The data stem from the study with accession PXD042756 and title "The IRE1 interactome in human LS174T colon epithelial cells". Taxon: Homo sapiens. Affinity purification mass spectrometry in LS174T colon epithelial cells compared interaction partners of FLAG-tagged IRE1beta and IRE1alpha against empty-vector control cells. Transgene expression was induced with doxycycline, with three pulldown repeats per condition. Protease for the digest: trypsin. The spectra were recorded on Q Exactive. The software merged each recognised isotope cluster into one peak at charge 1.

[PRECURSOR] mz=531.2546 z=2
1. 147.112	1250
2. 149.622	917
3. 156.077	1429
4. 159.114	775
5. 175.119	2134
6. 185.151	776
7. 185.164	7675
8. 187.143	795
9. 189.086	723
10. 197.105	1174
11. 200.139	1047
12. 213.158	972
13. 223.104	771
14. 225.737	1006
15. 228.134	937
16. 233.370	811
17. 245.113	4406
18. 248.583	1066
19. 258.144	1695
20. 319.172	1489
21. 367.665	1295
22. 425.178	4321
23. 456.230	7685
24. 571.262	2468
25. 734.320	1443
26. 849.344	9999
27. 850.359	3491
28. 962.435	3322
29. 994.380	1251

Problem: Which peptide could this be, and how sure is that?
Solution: VLDYDHGSR (prob. 0.99)

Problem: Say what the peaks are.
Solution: y1 175.119; a2 185.164; b2 213.158; y3 319.172; y6++ 367.665; y7++ 425.178; y4 456.230; y5 571.262; y6 734.320; y7 849.344; y8 962.435

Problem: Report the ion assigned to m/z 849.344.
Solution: The ion at m/z 849.344 is y7, corresponding to the last 7 residues (DYDHGSR), charge 1+.

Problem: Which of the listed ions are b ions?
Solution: b2.

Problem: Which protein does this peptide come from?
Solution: Matrin-3 (MATR3, P43243), residues 199 to 207.

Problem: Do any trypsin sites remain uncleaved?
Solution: There are none.